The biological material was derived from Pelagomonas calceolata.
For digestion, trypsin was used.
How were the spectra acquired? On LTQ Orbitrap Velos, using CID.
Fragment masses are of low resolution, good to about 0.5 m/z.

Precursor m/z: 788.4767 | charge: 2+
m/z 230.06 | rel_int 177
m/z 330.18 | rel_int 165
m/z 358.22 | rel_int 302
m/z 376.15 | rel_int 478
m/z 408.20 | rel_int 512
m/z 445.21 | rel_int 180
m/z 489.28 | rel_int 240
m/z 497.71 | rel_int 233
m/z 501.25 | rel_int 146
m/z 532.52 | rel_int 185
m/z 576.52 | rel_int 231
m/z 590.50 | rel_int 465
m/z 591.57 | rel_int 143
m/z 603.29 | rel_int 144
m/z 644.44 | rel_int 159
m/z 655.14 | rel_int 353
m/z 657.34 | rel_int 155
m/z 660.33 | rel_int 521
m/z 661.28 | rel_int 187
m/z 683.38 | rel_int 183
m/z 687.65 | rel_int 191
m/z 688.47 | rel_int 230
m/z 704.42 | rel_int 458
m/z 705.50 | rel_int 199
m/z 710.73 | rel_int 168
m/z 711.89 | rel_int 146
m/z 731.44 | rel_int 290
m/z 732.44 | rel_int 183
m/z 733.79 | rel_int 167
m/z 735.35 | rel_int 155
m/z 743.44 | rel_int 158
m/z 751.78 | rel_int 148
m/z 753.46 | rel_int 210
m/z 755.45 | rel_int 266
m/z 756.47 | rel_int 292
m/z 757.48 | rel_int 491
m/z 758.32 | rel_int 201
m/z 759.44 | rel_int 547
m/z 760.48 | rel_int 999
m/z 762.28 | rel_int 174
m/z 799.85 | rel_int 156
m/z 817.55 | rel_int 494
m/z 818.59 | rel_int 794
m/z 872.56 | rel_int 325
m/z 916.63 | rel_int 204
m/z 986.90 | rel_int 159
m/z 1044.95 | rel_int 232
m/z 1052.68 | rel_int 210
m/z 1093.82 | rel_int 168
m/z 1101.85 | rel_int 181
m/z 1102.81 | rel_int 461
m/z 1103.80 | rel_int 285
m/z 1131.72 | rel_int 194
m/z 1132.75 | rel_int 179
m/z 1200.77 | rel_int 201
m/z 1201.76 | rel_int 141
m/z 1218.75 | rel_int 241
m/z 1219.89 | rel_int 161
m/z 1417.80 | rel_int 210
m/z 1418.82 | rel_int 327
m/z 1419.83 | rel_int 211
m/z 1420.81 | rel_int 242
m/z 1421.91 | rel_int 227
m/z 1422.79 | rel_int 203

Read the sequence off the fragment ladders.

Precursor neutral mass is 1574.939 Da (m/z 788.4767, charge state 2+).

y-ion series, C-terminus onward, starting at 19.018 (water plus a proton):
y1 376.15: +357.13 = K(+229.16)
y2 489.28: +113.13 = L/I
y3 590.50: +101.22 = T
y4 704.42: +113.92 = N
y5 817.55: +113.13 = L/I
y6 916.63: +99.08 = V
y8 1131.72: +215.09 = maybe N + T, or Q + S; order not shown
y9 1218.75: +87.03 = S
From the final y ion to the whole peptide (MH+): 357.20 = Q with the terminal +229.16

b ions read from the N-terminal end; the starting point is a proton (1.007):
b1 358.22: +357.21 = Q with the terminal +229.16
b2 445.21: +86.99 = S
b4 660.33: +215.12 = maybe N + T, or Q + S; order not shown
b5 759.44: +99.11 = V
b6 872.56: +113.12 = L/I

From these steps alone: (tmt)-QS<215.12>VLNTLK(tmt). Each L may be isoleucine.

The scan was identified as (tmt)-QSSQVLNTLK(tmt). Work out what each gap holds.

The gap of 215.12 is SQ, calculated 215.091.
The whole peptide comes to 1574.940 Da, against 1574.939 measured.

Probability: 99%
Peak assignments: b(5) at 759.44, b(4) at 660.33, y(5) at 817.55, y(1) at 376.15, y(3) at 590.50, y(4) at 704.42, b(6) at 872.56, b(1) at 358.22, a(5) at 731.44, y(9) at 1218.75, y(2) at 489.28, y(6) at 916.63, b(9) or y(9)-H2O at 1200.77, y(4) iso1 at 705.50, y(8) at 1131.72, b(4) iso1 at 661.28, b(2) at 445.21, a(1) at 330.18, y(9) iso1 at 1219.89, y(3) iso1 at 591.57